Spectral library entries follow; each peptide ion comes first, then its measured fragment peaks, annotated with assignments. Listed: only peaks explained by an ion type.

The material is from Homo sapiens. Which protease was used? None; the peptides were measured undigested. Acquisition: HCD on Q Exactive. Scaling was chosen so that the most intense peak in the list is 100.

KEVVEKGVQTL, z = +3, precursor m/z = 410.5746
- 86.097=100 "imm. L/I"
- 101.071=11 "imm. Q"
- 102.055=13 "imm. E"
- 132.102=49 "y1"
- 233.149=5 "y2"
- 240.134=6 "b2-18"
- 357.215=5 "b3"
- 404.579=13 "p-18^3"
- 404.916=19 "p-18^3+i"
- 435.263=4 "b8^2"
- 456.283=3 "b4"
- 540.806=5 "b10-18^2"
- 585.324=3 "b5"
Conf.: very likely, 90%
Not ruled out: VEKVEKNGTII [long shot, 5%]